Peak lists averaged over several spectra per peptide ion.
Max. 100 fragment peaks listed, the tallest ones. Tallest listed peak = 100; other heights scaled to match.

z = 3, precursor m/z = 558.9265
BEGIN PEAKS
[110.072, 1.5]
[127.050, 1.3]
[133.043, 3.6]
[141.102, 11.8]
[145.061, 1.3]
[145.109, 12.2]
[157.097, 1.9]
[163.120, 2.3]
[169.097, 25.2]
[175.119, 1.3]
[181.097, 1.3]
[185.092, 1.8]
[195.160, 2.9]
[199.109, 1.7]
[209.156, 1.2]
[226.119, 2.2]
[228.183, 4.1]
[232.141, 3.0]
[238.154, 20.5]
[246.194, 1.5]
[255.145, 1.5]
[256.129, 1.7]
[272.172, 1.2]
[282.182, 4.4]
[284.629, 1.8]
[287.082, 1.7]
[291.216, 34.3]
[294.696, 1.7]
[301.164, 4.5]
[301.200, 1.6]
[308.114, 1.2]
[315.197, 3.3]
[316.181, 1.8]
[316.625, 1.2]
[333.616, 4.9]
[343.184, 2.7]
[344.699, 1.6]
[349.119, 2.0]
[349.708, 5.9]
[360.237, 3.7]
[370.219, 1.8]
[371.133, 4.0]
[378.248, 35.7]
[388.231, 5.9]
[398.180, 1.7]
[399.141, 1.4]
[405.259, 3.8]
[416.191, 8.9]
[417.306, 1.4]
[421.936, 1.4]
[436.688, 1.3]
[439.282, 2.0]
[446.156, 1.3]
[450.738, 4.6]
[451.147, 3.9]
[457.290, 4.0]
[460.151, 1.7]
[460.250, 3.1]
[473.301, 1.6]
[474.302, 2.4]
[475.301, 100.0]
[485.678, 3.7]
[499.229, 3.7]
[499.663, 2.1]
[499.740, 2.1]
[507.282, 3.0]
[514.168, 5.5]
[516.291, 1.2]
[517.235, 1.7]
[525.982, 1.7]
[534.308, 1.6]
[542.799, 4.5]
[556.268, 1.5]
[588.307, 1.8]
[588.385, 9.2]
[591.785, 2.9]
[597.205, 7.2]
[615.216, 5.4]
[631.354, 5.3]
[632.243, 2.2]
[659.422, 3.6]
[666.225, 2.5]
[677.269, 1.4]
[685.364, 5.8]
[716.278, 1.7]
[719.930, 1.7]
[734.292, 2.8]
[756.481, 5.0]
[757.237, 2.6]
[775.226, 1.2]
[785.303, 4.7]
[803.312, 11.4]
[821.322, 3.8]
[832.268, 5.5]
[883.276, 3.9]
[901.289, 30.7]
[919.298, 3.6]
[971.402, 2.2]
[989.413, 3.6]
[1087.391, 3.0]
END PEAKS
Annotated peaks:
mz,ion
475.301,y3+
378.248,y2+
291.216,y1+
901.289,b7-H2O+
169.097,int PA
238.154,y3++
145.109,intact tag
141.102,int PA-CO
588.385,y4+
416.191,b3-H3PO4+
597.205,b4-H2O+
832.268,b6+
514.168,b3+
615.216,b4+
756.481,y6+
301.164,b2-H3PO4+
282.182,int PAL
457.290,y3-H2O+
821.322,b7-H3PO4+
360.237,y2-H2O+
989.413,b9-H3PO4+
659.422,y5+
919.298,b7+
133.043,Imm-C(cam)
1087.391,b9+
232.141,b1+
734.292,b6-H3PO4+
757.237,b5-H2O+
157.097,int SP-CO
185.092,int SP
256.129,int SPA
517.235,b4-H3PO4+
294.696,y4++
399.141,b2+
677.269,b5-H3PO4+
127.050,int GS-H2O
145.061,int GS
Peptide matches:
* [iTRAQ4plex]-SS[Phospho]DTC[Carbamidomethyl]GSPALPSK[iTRAQ4plex] (confidence 95%)
PTMs: an iTRAQ 4-plex tag on the N-terminus, phosphorylation on S2, carbamidomethylation on C5 and an iTRAQ 4-plex tag on K13 | Molecular formula: C60[13C]6H112N17[15N]2O27PS | Backbone bonds with an ion: 11 of 12 | Protein: Amyloid beta A4 precursor protein-binding family B member 1-interacting protein (Apbb1ip, Q8R5A3) | Location: 531-543 | Species: Mus musculus | Order not shown by the fragments: C5-G6

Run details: The sample was obtained from Mus musculus. Fragmentation by HCD.